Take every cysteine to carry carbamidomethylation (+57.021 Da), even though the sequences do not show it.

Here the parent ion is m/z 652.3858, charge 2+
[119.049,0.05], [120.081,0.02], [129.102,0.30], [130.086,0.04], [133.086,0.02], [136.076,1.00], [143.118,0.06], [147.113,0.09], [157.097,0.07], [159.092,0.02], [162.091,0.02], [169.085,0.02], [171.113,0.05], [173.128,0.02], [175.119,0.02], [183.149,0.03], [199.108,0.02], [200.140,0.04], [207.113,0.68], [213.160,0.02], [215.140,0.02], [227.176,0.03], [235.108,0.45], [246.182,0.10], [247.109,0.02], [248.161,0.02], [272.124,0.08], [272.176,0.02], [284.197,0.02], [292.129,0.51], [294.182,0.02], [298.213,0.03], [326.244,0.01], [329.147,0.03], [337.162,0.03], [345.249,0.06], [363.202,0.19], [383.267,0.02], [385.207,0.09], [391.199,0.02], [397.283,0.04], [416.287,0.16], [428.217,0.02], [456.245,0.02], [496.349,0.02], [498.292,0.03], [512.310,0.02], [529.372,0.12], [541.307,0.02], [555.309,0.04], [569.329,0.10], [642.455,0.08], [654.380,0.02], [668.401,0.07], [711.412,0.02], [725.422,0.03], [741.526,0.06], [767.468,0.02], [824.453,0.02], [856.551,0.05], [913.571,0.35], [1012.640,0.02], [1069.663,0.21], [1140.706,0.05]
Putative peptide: YAGVGDVIIAVVK
How sure: very high
Alternative assignments: none in contention
Monoisotopic mass: 1302.7547 Da; Error: +1.8 ppm; Precursor neutral mass: 1302.757 Da
Ion assignments:
[119.049,0.05] ?, [120.081,0.02] ?, [129.102,0.30] y1-H2O, [130.086,0.04] y1-NH3, [133.086,0.02] ?, [136.076,1.00] immonium Y, [143.118,0.06] internal AV-CO, [147.113,0.09] y1, [157.097,0.07] internal GV, [159.092,0.02] ?, [162.091,0.02] ?, [169.085,0.02] ?, [171.113,0.05] internal AV, [173.128,0.02] ?, [175.119,0.02] ?, [183.149,0.03] ?, [199.108,0.02] ?, [200.140,0.04] ?, [207.113,0.68] a2, [213.160,0.02] internal VI, [215.140,0.02] ?, [227.176,0.03] internal II, [235.108,0.45] b2, [246.182,0.10] y2, [247.109,0.02] ?, [248.161,0.02] ?, [272.124,0.08] internal VGD, [272.176,0.02] ?, [284.197,0.02] internal IAV, [292.129,0.51] b3, [294.182,0.02] ?, [298.213,0.03] internal IIA, [326.244,0.01] internal VII, [329.147,0.03] internal GVGD, [337.162,0.03] ?, [345.249,0.06] y3, [363.202,0.19] a4, [383.267,0.02] internal IAVV, [385.207,0.09] internal GDVI, [391.199,0.02] b4, [397.283,0.04] internal VIIA, [416.287,0.16] y4, [428.217,0.02] ?, [456.245,0.02] ?, [496.349,0.02] ?, [498.292,0.03] ?, [512.310,0.02] ?, [529.372,0.12] y5, [541.307,0.02] ?, [555.309,0.04] ?, [569.329,0.10] ?, [642.455,0.08] y6, [654.380,0.02] ?, [668.401,0.07] ?, [711.412,0.02] ?, [725.422,0.03] ?, [741.526,0.06] y7, [767.468,0.02] ?, [824.453,0.02] ?, [856.551,0.05] y8, [913.571,0.35] y9, [1012.640,0.02] y10, [1069.663,0.21] y11, [1140.706,0.05] y12

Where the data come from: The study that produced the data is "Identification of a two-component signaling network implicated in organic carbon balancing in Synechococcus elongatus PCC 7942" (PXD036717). The sample originates from Synechococcus elongatus PCC 7942 = FACHB-805. Sample details: strain: PCC 7942; material: cells; genotype: sucrose export strain (CscB-SPS); extract: streptavidin-enriched biotinylated proteins; comparison: RpaA-APEX2 bait versus parent strain without fusion. Digestion protease: trypsin. The data come from Q Exactive. Processing: isotope clusters collapsed and converted to charge 1; other peaks left as measured.